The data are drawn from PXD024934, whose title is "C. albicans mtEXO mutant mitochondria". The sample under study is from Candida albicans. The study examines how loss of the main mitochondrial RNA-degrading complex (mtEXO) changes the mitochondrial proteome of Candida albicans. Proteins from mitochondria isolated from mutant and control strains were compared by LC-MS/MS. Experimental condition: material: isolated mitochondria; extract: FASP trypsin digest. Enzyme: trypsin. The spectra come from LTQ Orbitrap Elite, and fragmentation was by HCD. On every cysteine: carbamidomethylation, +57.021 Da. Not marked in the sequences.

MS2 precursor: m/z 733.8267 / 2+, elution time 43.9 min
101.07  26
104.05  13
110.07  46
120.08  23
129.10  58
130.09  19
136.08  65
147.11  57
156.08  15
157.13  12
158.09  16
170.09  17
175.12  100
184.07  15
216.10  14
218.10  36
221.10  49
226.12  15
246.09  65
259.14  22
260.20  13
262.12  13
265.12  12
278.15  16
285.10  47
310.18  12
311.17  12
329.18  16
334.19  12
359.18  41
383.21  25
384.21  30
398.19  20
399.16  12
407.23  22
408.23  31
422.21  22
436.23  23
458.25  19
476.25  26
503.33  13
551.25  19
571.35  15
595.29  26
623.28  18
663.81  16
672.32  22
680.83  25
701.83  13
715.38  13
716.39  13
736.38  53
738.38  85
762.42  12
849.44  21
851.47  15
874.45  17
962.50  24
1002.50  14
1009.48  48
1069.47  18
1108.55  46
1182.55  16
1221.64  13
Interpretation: M[Oxidation]HLNFQEN[Deamidated]GTMK
Match probability: 0.98
Other candidates: none close
Modifications: oxidation on M1 and deamidation on N8
Elemental formula: C61H95N17O21S2
Calculated mass: 1465.6330 Da
Error: +4.0 ppm
Share of listed intensity explained: 28%
Bond coverage: 6 of 11
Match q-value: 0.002
Organism: Candida albicans
Order not fixed by the main ion series: M1-H2, N4-E7, G9-T10
Fragment assignments: 147.11 is y1, 278.15 is y2, 436.23 is y4, 551.25 is y5, 1069.47 is y9, 1182.55 is y10, 285.10 is b2, 398.19 is b3, 129.10 is y1-H2O, 130.09 is y1-NH3, 221.10 is b2-CH4SO, 334.19 is b3-CH4SO, 701.83 is precursor-CH4SO++, 101.07 is immonium Q, 104.05 is immonium M, 110.07 is immonium H, 120.08 is immonium F